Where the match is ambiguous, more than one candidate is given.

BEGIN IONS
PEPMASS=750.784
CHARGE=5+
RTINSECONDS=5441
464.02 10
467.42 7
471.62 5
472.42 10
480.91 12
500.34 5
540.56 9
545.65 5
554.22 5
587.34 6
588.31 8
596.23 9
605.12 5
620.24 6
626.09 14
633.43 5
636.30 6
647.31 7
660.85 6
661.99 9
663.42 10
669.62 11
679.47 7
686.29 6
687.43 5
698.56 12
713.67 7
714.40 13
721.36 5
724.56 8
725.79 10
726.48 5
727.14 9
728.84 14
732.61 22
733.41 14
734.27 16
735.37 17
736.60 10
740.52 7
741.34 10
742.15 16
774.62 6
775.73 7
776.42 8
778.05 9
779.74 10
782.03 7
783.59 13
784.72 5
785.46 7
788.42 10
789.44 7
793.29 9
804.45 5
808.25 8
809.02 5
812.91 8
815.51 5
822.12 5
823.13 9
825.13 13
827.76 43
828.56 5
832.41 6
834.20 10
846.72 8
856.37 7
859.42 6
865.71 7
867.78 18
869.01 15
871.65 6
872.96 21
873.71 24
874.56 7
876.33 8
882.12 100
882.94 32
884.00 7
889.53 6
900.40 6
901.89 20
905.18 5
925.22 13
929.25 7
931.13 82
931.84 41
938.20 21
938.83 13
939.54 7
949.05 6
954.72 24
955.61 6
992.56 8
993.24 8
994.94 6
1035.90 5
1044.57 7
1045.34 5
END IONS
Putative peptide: FNKEQQNAFYEILHLPNLTEEQRN[Deamidated]GFIQSLK [0.75] or FNKEQQNAFYEILHLPNLTEEQ[Deamidated]RNGFIQSLK [0.05] or FNKEQQNAFYEILHLPN[Deamidated]LTEEQRNGFIQSLK [0.05]
The fragments leave the site open.
Protein: Immunoglobulin G-binding protein A (spa, P38507)
Organism: Staphylococcus aureus
Assigned peaks (top candidate):
m/z 480.91: b8++
m/z 588.31: y5
m/z 647.31: b5
m/z 735.37: y6
m/z 827.76: y21+++
m/z 882.12: b14++ or y22+++
m/z 931.13: y23+++
m/z 938.20: y16++

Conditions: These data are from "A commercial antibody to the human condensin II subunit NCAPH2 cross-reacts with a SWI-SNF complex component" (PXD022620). The specimen is from Homo sapiens. Conditions of this sample: extract: on-bead tryptic digest of immunoprecipitate; method: Orbitrap Fusion Lumos, 50 cm C18 column. The proteins were cleaved with trypsin. The data were collected using CID fragmentation. Expect fragment mass errors of up to 0.5 m/z.